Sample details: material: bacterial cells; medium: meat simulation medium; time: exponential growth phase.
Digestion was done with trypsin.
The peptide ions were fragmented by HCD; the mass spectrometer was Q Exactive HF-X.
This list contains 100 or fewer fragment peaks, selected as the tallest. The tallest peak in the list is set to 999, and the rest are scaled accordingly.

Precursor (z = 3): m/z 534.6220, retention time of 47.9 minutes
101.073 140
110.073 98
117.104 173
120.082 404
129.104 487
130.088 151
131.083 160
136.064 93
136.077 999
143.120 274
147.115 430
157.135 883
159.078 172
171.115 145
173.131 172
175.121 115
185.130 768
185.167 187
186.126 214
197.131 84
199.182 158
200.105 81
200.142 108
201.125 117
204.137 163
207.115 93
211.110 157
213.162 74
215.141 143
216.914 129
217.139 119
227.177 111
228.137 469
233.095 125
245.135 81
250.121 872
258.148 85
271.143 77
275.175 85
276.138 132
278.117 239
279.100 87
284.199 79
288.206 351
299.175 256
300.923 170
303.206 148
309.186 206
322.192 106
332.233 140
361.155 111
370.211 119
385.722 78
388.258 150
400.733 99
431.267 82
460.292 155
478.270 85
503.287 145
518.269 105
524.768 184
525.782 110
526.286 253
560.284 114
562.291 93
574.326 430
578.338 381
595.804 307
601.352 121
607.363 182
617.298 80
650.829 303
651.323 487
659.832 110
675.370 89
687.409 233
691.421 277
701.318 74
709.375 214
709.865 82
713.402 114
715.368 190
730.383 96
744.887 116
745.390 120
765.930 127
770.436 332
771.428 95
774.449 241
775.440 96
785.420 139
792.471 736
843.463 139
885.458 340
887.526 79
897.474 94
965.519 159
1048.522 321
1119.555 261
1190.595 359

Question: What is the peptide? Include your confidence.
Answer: LAVQAAYDYFQGKK 0.99

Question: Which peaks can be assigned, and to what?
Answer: 147.12 is y1, 332.23 is y3, 460.29 is y4, 607.36 is y5, 385.72 is y6++, 885.46 is y7, 1048.52 is y8, 524.77 is y8++, 1119.56 is y9, 560.28 is y9++, 1190.60 is y10, 595.80 is y10++, 659.83 is y11++, 744.89 is y13++, 185.13 is b2, 284.20 is b3, 129.10 is y1-H2O, 130.09 is y1-NH3, 650.83 is y11-H2O++, 651.32 is y11-NH3++, 157.14 is a2, 271.14 is QAA internal, 299.18 is AVQ internal, 370.21 is AVQA internal, 101.07 is immonium Q, 120.08 is immonium F, 136.08 is immonium Y, 745.39 is y13++ isotope
Likely interfering peptide: NYTIFQVGK (2+), giving 204.14 is y2, 278.12 is b2, 303.21 is y3, 431.27 is y4, 578.34 is y5, 691.42 is y6, 792.47 is y7